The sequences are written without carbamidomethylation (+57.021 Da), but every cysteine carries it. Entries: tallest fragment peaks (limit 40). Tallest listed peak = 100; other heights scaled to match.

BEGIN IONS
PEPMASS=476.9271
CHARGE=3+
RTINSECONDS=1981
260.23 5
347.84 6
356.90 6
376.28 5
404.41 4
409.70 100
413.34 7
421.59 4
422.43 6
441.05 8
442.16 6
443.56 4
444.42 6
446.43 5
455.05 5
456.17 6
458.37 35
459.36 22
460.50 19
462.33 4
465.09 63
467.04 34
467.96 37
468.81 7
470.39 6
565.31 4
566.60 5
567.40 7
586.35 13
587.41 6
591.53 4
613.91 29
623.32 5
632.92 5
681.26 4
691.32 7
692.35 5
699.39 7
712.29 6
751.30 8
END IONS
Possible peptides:
- EKGQGTELQPLTK	98%
Mods: none
Molecular formula: C61H105N17O22
Calculated monoisotopic mass: 1427.7620 Da
Precursor mass error: -1.8 ppm
Intensity explained: 22%
Bond coverage: 3 of 12
Protein match: receptor protein-tyrosine kinase (CGI_10028178, K1RK51)
Measured neutral mass: 1427.759 Da
Stretches of unproven order: E1-G5, T6-E7, L8-Q9, P10-K13
Labelled peaks: 458.37 [y4], 465.09 [y8²⁺], 586.35 [y5 or y11²⁺], 699.39 [y6]

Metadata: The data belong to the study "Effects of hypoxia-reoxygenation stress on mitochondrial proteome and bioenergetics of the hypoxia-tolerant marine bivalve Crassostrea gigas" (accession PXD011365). The sample comes from Magallana gigas. Sample conditions: material: gill mitochondria; extract: phosphoprotein-enriched mitochondrial proteins. Proteolysis: trypsin. Fragmentation was done with CID. The fragment scans are low resolution (about ±0.5 m/z).